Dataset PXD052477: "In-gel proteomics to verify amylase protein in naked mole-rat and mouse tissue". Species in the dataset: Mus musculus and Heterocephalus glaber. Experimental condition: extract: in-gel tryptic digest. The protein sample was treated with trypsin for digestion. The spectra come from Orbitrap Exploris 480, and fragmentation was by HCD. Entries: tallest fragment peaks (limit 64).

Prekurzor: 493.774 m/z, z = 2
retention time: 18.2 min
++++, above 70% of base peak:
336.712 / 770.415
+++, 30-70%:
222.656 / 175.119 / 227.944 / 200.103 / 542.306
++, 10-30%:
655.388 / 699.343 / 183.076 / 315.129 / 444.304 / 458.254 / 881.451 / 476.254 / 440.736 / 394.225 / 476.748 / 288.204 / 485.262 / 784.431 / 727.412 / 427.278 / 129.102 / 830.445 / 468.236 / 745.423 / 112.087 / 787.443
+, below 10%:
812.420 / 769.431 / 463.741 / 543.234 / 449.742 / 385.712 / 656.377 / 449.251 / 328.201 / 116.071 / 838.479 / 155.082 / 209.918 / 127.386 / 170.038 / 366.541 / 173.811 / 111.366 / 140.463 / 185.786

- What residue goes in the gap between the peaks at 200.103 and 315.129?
  For a gap of 115.026, the match is aspartate (D), with residue mass 115.027.

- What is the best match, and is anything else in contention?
  AQDLDRIR
Assignment confidence: 0.99

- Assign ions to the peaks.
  {"112.087": "immonium R-NH3", "175.119": "y1", "183.076": "b2-NH3", "200.103": "b2", "288.204": "y2", "315.129": "b3", "328.201": "y5-NH3 2+", "336.712": "y5 2+", "385.712": "y6-NH3 2+", "394.225": "y6 2+", "427.278": "y3-NH3", "444.304": "y3", "449.251": "y7-H2O 2+", "449.742": "y7-NH3 2+", "458.254": "y7 2+", "485.262": "precursor-NH3 2+", "542.306": "y4-NH3", "655.388": "y5-NH3", "699.343": "b6", "769.431": "y6-H2O", "770.415": "y6-NH3", "784.431": "a7", "787.443": "y6", "812.420": "b7"}

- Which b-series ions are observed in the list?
  b2, b3, b6 and b7.

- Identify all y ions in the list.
  y1, y2, y3, y5, y6 and y7.

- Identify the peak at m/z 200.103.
  Peak at m/z 200.103, assigned b2: the first 2 residues (AQ), charge 1+.

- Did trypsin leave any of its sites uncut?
  After R6; 1 in total.